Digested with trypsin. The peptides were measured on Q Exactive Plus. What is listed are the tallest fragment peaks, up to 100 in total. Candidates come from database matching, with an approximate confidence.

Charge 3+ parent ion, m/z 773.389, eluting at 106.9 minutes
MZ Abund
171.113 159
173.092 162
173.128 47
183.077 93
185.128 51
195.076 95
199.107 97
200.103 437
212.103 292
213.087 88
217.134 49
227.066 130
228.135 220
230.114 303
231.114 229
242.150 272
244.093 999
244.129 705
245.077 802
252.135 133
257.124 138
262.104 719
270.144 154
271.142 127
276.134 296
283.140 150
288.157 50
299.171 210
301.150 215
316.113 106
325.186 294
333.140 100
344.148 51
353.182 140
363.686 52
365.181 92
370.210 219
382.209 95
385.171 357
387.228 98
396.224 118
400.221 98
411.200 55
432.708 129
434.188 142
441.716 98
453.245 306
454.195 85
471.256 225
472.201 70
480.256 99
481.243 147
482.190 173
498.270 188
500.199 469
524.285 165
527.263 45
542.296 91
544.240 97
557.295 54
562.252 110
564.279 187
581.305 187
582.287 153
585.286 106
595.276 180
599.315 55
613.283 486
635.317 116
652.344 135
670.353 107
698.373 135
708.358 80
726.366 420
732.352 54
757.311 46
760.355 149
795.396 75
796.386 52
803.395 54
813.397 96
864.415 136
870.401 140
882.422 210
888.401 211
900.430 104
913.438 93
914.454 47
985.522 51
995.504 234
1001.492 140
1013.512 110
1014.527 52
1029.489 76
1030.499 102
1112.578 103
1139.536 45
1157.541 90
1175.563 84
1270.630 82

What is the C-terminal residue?
Aspartate, written D.

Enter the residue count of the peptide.
23 residues long.

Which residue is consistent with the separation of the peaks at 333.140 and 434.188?
Gap: 101.048 | Match: threonine (T) | Residue mass: 101.048

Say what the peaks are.
242.150 AGL internal | 244.093 y2-18 | 245.077 y2-17 | 252.135 PTA-18 internal | 257.124 QAG internal | 262.104 y2 | 270.144 PTA internal | 276.134 b3 | 283.140 QTA-18 internal | 288.157 ISS internal | 299.171 VQA internal | 301.150 QTA internal | 316.113 y3-17 | 333.140 y3 | 344.148 DDL internal | 370.210 QAGL internal | 385.171 PTAD internal | 400.221 GLQT internal | 434.188 y4 | 500.199 PTADD internal | 527.263 b6-18 | 544.240 y5-18 | 562.252 y5 | 613.283 PTADDL internal | 732.352 y7 | 757.311 b8-18 | 803.395 y8 | 870.401 b9-18 | 888.401 b9 | 913.438 y9-18 | 1001.492 b10 | 1157.541 b12-18 | 1175.563 b12 | 1270.630 b13-18

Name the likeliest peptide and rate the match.
GAFPTADDLISSLVQAGLQTAQD
Confidence: 99%
Alternatives: none

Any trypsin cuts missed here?
The peptide contains none.